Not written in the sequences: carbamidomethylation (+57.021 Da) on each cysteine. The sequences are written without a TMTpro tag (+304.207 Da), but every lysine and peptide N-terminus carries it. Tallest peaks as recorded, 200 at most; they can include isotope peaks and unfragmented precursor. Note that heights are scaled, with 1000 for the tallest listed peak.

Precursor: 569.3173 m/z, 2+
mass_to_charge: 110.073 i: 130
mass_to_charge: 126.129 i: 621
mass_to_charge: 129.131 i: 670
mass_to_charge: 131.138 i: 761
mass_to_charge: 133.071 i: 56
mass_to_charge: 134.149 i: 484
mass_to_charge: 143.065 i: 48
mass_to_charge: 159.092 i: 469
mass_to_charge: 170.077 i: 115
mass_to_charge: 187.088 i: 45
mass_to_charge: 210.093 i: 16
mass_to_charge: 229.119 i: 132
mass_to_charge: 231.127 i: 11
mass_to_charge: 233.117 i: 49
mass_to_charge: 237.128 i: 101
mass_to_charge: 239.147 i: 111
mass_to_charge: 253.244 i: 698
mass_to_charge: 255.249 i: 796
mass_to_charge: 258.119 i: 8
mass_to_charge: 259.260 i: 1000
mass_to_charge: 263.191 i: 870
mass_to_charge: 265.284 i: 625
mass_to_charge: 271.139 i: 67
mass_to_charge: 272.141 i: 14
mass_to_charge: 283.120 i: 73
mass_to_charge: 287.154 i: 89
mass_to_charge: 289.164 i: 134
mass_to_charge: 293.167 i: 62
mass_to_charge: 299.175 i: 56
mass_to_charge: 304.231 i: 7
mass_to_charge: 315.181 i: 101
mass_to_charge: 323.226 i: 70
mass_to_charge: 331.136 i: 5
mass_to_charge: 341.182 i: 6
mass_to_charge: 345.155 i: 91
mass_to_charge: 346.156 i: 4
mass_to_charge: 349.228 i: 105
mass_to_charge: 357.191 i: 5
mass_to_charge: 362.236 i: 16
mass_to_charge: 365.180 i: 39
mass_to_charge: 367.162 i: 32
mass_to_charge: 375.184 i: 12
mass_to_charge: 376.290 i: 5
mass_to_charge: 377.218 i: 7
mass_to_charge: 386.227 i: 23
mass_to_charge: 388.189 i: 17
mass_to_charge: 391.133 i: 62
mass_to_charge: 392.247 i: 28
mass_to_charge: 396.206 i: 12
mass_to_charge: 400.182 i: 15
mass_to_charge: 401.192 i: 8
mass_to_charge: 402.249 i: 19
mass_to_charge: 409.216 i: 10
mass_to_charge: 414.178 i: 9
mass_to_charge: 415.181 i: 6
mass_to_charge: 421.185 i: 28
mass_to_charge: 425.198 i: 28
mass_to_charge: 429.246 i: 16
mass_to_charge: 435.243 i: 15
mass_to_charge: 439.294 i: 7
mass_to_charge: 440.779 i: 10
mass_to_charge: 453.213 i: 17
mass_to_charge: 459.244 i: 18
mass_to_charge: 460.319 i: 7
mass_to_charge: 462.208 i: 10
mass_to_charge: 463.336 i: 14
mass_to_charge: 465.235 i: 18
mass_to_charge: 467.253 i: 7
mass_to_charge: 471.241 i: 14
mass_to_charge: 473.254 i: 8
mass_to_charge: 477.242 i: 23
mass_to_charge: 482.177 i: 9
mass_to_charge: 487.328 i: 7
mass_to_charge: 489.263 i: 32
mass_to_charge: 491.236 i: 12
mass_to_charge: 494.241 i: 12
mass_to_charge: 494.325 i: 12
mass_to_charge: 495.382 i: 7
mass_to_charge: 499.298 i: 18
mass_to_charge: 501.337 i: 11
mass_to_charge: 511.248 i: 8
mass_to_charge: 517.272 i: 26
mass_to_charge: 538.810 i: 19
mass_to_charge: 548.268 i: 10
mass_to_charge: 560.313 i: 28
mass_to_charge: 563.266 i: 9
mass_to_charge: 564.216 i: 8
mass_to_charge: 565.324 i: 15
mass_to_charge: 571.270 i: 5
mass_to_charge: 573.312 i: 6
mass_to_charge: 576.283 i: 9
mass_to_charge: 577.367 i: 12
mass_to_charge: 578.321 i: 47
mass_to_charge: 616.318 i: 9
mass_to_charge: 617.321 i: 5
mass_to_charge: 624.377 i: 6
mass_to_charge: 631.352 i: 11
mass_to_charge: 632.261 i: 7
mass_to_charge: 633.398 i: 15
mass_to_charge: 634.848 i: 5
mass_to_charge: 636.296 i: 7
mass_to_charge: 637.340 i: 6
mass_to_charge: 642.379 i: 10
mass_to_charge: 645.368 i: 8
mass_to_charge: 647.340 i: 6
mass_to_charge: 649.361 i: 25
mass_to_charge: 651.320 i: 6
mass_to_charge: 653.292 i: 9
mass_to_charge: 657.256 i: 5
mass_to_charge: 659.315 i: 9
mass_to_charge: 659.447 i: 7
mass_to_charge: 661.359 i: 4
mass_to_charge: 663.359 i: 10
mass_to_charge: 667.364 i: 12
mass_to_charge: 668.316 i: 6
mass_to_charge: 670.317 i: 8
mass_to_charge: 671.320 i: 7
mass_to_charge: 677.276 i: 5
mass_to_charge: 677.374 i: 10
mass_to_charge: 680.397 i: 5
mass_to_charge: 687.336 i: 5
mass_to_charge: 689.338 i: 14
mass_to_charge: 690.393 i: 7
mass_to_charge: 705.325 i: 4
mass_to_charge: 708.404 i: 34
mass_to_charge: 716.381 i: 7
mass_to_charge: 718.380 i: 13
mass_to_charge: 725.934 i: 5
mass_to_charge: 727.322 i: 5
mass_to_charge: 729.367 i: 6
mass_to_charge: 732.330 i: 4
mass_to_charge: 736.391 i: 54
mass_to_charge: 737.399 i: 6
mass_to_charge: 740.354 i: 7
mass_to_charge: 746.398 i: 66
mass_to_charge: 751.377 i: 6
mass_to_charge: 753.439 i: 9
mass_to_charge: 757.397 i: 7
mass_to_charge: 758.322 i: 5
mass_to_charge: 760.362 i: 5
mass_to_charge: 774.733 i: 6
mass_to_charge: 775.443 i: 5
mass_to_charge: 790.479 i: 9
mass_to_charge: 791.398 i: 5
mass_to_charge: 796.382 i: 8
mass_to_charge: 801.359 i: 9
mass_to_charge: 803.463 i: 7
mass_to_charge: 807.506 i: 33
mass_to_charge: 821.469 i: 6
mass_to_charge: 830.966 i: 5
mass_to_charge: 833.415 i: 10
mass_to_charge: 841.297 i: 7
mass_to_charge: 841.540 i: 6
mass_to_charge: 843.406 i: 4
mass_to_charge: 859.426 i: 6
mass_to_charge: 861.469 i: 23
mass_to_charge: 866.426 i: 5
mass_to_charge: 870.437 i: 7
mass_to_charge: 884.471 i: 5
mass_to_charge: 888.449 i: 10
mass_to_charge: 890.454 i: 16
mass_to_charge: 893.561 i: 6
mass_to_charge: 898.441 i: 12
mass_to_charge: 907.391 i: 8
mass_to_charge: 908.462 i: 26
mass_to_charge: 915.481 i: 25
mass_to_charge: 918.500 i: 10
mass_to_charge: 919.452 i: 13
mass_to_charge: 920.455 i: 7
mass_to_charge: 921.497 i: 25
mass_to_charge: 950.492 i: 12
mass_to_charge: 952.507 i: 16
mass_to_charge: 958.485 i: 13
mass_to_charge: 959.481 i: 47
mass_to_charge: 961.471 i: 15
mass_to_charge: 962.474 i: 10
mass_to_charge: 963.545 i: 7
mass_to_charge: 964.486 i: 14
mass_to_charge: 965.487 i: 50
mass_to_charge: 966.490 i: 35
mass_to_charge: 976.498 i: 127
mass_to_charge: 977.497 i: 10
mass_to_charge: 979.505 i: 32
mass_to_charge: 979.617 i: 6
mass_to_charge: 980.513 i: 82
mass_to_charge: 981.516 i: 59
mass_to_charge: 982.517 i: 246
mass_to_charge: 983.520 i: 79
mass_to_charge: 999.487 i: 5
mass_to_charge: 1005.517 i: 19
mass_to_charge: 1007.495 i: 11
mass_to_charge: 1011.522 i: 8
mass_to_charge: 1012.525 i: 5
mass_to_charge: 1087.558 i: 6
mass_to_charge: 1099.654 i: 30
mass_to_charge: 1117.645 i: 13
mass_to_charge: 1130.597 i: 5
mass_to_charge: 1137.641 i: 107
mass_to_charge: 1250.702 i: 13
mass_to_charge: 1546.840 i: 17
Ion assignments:
| m/z | ion |
|---|---|
| 126.129 | tag reporter |
| 129.131 | tag reporter |
| 131.138 | tag reporter |
| 134.149 | tag reporter |
| 159.092 | W immonium |
| 289.164 | y2 |
| 392.247 | b1 |
| 402.249 | y3 |
| 560.313 | y5 |
| 578.321 | b2 |
| 631.352 | b3-H2O |
| 649.361 | b3 |
| 708.404 | a4 |
| 718.380 | b4-H2O |
| 729.367 | y6-NH3 |
| 736.391 | b4 |
| 737.399 | b4 isotope |
| 746.398 | y6 |
Sequence: SWASINR
Probability: 90%
Formula: C44[13C]7H81N13[15N]2O14 | Mass error: -5.5 ppm | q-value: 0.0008 | Observed mass: 1136.620 Da | Residues the ladder does not order: N6-R7

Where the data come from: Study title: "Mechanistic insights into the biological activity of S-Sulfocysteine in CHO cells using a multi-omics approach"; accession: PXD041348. Species: Cricetulus griseus. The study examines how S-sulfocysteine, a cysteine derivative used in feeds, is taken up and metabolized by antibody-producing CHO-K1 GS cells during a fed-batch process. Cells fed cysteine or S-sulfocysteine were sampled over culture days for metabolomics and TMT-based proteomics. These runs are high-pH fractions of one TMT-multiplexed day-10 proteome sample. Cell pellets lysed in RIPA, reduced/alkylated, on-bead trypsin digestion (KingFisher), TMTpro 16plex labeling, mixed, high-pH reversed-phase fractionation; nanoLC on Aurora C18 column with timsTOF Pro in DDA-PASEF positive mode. The sample: run type: fraction series; strain: CHO-K1 GS; material: cells; extract: tryptic peptides, high pH reversed-phase fraction; fraction: fraction 4. Proteolysis: trypsin. Acquisition was done on timsTOF Pro.